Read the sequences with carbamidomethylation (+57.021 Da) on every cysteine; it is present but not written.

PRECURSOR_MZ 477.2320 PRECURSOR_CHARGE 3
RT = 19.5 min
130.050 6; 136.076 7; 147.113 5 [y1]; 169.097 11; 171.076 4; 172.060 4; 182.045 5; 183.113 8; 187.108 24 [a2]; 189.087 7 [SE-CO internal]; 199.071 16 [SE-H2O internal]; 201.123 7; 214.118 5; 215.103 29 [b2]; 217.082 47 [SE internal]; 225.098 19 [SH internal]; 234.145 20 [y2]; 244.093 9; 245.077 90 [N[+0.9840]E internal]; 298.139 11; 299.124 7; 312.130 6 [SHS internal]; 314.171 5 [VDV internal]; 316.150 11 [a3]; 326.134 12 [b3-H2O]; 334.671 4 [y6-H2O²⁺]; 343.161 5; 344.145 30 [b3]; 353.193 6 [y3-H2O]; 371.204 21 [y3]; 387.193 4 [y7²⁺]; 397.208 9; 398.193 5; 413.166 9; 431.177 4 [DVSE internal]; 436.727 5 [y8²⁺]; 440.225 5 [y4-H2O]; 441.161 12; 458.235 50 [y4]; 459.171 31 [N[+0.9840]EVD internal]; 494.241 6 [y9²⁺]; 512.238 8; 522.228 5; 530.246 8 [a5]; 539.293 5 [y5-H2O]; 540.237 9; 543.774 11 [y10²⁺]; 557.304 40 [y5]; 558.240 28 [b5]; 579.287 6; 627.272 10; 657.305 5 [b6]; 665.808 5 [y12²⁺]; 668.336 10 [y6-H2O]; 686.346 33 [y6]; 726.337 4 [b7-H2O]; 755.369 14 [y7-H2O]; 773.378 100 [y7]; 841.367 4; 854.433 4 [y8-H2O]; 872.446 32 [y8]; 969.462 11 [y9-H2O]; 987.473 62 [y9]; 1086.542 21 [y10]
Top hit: VN[+0.9840]EVDVSEVSHSK 98%
Modified residues: deamidation on N2
Formula: C59H96N16O25
Mass error: +0.6 ppm
Share of listed intensity explained: 84%
Bonds covered: 12 of 12
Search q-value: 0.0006
Species: Mus musculus
Neutral mass: 1428.674 Da

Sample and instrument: organism=Mus musculus. Experimental condition: genotype: PSD95-GFP knock-in, Cre in CaMKII excitatory neurons; neuron type: excitatory; extract: GFP nanobody pull-down of PSD95 complexes. The peptides result from digestion with trypsin. Setup: LTQ, HCD.